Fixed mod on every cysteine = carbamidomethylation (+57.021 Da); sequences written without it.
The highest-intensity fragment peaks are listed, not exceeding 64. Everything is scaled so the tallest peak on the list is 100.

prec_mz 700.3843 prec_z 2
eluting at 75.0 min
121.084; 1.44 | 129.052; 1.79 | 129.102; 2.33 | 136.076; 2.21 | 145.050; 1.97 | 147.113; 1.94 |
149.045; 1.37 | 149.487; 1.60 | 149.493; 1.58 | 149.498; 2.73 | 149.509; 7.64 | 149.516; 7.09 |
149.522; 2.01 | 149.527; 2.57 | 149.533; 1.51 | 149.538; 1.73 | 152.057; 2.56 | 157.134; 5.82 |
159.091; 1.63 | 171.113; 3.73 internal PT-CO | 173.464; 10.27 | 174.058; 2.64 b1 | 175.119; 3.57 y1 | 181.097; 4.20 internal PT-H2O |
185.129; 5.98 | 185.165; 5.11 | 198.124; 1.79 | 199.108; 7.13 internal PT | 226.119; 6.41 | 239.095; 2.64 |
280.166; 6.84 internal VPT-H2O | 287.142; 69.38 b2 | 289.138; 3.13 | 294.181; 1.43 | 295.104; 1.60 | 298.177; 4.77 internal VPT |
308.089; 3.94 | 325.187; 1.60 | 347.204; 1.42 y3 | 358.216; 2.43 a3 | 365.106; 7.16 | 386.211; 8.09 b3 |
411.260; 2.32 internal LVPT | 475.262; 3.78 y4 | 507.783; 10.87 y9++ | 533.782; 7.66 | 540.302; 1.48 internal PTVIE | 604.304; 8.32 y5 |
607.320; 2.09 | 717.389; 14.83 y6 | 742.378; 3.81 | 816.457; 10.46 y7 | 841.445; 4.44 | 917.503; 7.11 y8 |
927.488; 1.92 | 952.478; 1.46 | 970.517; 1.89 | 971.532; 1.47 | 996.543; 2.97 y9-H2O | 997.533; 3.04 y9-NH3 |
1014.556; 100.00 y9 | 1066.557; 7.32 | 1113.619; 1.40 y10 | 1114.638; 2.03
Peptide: (ac)-MLVPTVIEQTAR, high, 99%
Theoretical neutral mass: 1398.7541 Da
Precursor mass error: -0.0 ppm
Share of listed intensity explained: 67%
Backbone bonds with an ion: 10 of 11
Order not shown by the fragments: T10-A11

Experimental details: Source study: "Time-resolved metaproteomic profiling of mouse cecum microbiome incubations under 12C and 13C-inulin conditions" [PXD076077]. The enzyme used for digestion was trypsin. Spectra from Orbitrap Fusion, fragmentation method HCD.